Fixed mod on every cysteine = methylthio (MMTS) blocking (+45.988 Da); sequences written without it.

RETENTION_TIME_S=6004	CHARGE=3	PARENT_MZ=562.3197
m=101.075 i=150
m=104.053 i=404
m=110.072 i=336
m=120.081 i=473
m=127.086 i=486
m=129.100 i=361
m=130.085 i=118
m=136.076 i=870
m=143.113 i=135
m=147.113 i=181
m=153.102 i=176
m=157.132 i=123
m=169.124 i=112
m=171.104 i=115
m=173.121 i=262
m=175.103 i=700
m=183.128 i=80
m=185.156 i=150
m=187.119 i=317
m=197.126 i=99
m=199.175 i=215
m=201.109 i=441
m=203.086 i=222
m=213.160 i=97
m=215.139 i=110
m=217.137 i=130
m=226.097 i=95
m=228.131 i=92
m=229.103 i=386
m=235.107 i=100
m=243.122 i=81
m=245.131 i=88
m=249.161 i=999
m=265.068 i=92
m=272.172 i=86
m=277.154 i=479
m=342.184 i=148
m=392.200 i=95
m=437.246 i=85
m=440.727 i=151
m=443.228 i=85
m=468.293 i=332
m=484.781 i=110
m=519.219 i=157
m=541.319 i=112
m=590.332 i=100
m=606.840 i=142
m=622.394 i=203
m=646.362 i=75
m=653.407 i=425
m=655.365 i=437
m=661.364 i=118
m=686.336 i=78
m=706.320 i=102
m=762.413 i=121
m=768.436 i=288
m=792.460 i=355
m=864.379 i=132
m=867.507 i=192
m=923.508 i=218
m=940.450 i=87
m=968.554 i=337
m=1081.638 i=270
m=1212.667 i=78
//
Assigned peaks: 104.053 is Imm-M, 136.076 is Imm-Y, 249.161 is a2, 272.172 is y2, 277.154 is b2, 342.184 is internal-PML, 437.246 is y12 3+, 468.293 is y4, 484.781 is y9 2+, 541.319 is y10 2+, 606.840 is y11 2+, 646.362 is y12-H2O 2+, 653.407 is y6, 655.365 is y12 2+, 768.436 is y7, 867.507 is y8, 968.554 is y9, 1081.638 is y10, 1212.667 is y11
Best hit: YIVPMLTVN[Deamidated]GKPVPR (prob. 0.99)
Modifications: deamidation on N9
Explained intensity: 41%
Protein: Aldo-keto reductase family 1 member A1 (AKR1A1, Q5ZK84)
Location: 300-314
Species: Gallus gallus
Precursor neutral mass: 1683.937 Da

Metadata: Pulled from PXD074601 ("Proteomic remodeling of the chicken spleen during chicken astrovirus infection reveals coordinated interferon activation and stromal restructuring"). Sample source (organism): Gallus gallus. Conditions of this sample: strain: specific-pathogen-free White Leghorn; material: spleen; time: 4 days post-infection. Digestion protease: trypsin. Spectrometer: Q Exactive.